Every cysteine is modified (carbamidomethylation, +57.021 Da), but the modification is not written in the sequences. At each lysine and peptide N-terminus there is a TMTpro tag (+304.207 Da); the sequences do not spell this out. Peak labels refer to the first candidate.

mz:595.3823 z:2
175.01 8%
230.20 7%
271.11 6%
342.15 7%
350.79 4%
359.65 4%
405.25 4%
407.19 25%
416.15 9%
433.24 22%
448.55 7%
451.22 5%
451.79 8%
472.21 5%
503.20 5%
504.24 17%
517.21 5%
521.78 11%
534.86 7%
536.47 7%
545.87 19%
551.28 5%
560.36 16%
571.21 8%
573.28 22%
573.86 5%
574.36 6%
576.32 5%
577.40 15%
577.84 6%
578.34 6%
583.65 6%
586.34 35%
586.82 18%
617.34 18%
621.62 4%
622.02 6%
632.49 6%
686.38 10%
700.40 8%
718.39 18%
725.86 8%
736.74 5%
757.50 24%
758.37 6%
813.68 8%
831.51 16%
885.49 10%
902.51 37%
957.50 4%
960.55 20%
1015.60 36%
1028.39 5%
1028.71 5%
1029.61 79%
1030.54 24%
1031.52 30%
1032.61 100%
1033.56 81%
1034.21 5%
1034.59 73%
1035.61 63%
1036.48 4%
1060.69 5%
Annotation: 175.01 y1 +R; 472.21 y4 +LAL; 573.28 y5 +T; 686.38 y6 +L; 757.50 y7 +A; 433.24 b1 +Q; 504.24 b2 +A; 617.34 b3 +L; 718.39 b4 +T; 831.51 b5 +L; 902.51 b6 +A; 1015.60 b7 +L; 271.11 y2-17; 342.15 y3-17; 700.40 b4-18; 885.49 b6-17; 405.25 a1; 586.34 p-18^2; 758.37 y7 M+1
Matches:
#1 QALTLALR 0.99
Mods: only the fixed ones
Chemical formula: C47[13C]7H97N13[15N]2O14
Monoisotopic mass: 1188.7515 Da
Measured neutral mass: 1188.750 Da
Order taken from the database: none

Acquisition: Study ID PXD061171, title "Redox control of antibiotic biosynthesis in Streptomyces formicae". The specimen is from Streptomyces formicae. Sample conditions: material: whole-cell biomass; medium: SFM agar; time: 5 days growth. Protease for the digest: trypsin. Instrument: Orbitrap Eclipse; fragmentation: CID. Fragment masses are of low resolution, good to about 0.5 m/z.